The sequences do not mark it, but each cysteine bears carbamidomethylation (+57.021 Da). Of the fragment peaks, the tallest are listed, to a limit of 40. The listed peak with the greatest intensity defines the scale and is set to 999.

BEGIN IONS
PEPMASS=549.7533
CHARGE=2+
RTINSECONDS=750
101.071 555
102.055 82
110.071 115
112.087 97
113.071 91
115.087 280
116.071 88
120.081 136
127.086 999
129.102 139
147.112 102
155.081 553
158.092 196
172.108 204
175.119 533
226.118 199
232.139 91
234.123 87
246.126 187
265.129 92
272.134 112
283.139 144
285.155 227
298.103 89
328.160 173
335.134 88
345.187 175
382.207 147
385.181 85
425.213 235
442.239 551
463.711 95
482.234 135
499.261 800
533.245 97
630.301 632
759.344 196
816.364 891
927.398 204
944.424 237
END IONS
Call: GPQGEMGPP[Oxidation]GR
Probability: 0.99
Could also be: -
PTMs: oxidation on P9; Molecular formula: C44H71N15O16S; Calculated monoisotopic mass: 1097.4924 Da; Matched intensity: 78%; Bond coverage: 9 of 10; Protein match: Bm10495 (Bm10495, A0A1P6CFM9); Position in protein: 27-37; Precursor neutral mass: 1097.492 Da
Fragment annotation: 101.071 Q immonium; 102.055 E immonium; 112.087 R-NH3 immonium; 127.086 a2; 155.081 b2; 158.092 y1-NH3; 175.119 y1; 226.118 internal PQ; 232.139 y2; 265.129 b3-H2O; 283.139 b3; 328.160 y3-NH3; 345.187 y3; 425.213 y4-NH3; 442.239 y4; 463.711 y9-H2O++; 482.234 y5-NH3; 499.261 y5; 630.301 y6; 759.344 y7; 816.364 y8; 927.398 y9-NH3; 944.424 y9

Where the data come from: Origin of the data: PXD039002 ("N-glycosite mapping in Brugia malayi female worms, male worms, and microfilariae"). Sample organism: Brugia malayi. Recorded for this sample: material: microfilariae; time: microfilariae; treatment: PNGase F deglycosylation in 18O water; extract: total tryptic peptides (no enrichment). The peptides result from digestion with trypsin. Spectra from Q Exactive, fragmentation method HCD.